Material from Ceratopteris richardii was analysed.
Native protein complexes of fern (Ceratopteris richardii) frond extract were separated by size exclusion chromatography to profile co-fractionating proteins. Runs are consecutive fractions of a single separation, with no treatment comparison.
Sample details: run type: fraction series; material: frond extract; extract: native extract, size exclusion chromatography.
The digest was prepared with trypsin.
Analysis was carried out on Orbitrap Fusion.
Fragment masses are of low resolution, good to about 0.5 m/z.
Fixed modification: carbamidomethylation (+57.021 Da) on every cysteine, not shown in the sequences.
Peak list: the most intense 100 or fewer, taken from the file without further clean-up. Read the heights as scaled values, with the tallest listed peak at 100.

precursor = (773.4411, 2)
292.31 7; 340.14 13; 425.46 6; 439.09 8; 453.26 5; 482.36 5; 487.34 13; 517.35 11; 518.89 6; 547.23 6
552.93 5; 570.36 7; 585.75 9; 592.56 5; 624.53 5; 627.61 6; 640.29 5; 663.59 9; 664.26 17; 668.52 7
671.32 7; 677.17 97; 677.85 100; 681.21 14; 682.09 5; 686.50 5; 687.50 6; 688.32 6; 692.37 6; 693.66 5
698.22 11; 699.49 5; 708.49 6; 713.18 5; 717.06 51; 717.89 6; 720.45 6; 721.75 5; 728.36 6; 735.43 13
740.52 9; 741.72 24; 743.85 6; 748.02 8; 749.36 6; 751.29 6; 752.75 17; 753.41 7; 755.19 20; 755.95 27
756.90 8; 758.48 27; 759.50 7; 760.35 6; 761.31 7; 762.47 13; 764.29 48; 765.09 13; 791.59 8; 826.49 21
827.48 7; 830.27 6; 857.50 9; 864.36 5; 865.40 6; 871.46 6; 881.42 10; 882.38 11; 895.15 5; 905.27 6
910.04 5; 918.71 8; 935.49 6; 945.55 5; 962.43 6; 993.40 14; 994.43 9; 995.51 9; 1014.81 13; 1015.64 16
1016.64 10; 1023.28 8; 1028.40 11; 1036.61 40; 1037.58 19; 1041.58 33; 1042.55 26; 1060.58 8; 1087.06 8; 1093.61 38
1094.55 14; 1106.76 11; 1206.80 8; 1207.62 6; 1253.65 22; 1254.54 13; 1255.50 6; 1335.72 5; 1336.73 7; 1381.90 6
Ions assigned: 340.14: b3, 453.26: b4, 482.36: a5, 692.37: a7, 698.22: y7, 717.06: y15(2+), 720.45: b7, 764.29: prec-H2O(2+), 826.49: y9, 827.48: y9 iso1, 945.55: b10-NH3, 962.43: b10, 1036.61: y11, 1037.58: y11 iso1, 1093.61: y12, 1094.55: y12 iso1, 1206.80: y13, 1207.62: y13 iso1, 1335.72: y14
Possible identities: {"LPELGPIGANGLAAPR": "99%"}
Elemental formula: C69H116N20O20
Monoisotopic mass: 1544.8675 Da
Precursor error: +0.1 ppm
Intensity explained: 25%
Cleavages seen: 8 of 15
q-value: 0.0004
From protein: homogentisate 1,2-dioxygenase (KP509_01G064800, A0A8T2VH88)
Observed mass: 1544.868 Da
Stretches of unproven order: P6-I7, G8-A9, G11-R16